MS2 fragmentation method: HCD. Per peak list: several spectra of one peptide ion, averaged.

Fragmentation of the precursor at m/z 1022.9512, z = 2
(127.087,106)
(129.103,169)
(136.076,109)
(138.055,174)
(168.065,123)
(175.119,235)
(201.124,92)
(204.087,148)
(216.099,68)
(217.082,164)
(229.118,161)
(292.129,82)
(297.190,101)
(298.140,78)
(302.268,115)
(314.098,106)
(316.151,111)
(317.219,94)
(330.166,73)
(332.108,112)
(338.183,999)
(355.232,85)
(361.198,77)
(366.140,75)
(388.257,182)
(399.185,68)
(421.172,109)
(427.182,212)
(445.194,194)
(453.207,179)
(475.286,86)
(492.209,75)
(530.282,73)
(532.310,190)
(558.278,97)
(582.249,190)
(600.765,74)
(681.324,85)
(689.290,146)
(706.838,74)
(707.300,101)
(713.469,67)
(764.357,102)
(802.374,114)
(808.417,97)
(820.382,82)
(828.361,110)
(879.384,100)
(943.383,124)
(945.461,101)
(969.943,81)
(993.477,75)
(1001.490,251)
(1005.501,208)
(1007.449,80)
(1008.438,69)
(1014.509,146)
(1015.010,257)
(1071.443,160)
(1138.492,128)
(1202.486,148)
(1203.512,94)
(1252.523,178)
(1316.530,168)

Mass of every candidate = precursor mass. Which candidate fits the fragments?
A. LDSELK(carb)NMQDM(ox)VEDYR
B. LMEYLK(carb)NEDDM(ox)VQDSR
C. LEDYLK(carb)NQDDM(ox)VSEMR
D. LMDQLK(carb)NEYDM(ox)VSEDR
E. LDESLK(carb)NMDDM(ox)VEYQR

It is A, LDSELK(carb)NMQDM(ox)VEDYR. The counts of b and y ions that match are 14 for A, 1 for B, 1 for C, 1 for D and 7 for E.

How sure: very strong, 99%
Assignments: 338.18 y2 | 175.12 y1 | 427.18 b4-H2O | 445.19 b4 | 582.25 y4 | 453.21 y3 | 1252.52 y10-CH4SO | 1316.53 y10 | 217.08 internal SE | 229.12 b2 | 1071.44 y8 | 1202.49 y9 | 1138.49 y9-CH4SO | 943.38 y7 | 332.11 internal DSE | 316.15 b3 | 828.36 y6 | 136.08 imm. Y | 314.10 internal DSE-H2O | 764.36 y6-CH4SO | 879.38 y7-CH4SO | 558.28 b5 | 201.12 a2 | 681.32 y5 | 1007.45 y8-CH4SO | 298.14 b3-H2O | 600.77 b10-NH3++ | 330.17 internal SEL | 530.28 a5 | 1008.44 y8-CH4SO M+1